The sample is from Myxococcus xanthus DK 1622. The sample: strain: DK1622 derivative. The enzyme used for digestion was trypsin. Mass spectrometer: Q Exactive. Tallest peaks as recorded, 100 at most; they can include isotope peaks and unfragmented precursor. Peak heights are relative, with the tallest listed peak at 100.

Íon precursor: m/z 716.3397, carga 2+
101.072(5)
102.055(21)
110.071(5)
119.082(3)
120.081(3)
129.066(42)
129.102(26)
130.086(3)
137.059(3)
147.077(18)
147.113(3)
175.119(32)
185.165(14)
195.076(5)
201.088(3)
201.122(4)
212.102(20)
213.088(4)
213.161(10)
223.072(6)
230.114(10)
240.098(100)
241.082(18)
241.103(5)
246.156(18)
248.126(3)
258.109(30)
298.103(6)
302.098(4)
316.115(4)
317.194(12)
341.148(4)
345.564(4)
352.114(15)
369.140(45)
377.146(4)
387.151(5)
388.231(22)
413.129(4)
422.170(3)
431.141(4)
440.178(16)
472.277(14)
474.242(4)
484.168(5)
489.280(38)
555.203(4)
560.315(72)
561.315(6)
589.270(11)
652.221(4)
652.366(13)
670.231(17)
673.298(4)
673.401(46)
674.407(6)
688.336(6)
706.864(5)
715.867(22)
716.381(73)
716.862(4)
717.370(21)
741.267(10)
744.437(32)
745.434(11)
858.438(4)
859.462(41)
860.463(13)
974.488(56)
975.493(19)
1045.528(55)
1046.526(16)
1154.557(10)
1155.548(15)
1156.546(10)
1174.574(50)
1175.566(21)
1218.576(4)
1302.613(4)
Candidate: EQEADDALATAAAR (almost certain)
Chemical formula: C57H94N18O25 | Share of listed intensity explained: 65% | Bond coverage: 12 of 13 | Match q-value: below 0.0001 | Protein: 5'-3' exonuclease family protein (MXAN_0335, Q1DFG4) | Residues: 107-120 | Species: Myxococcus xanthus | Measured neutral mass: 1430.665 Da | Residues the ladder does not order: E1-Q2
Peaks accounted for:
  101.072 imm. Q
  102.055 a1
  175.119 y1
  201.088 int(EA)
  230.114 a2
  240.098 b2-H2O
  241.082 b2-NH3
  241.103 b2-H2O isotope
  246.156 y2
  258.109 b2
  298.103 int(EAD-H2O)
  302.098 int(ADD)
  316.115 int(EAD)
  317.194 y3
  369.140 b3-H2O
  387.151 b3
  388.231 y4
  431.141 int(EADD)
  440.178 b4-H2O
  489.280 y5
  555.203 b5-H2O
  560.315 y6
  561.315 y6 isotope
  670.231 b6-H2O
  673.401 y7
  674.407 y7 isotope
  741.267 b7-H2O
  744.437 y8
  745.434 y8 isotope
  859.462 y9
  860.463 y9 isotope
  974.488 y10
  975.493 y10 isotope
  1045.528 y11
  1046.526 y11 isotope
  1174.574 y12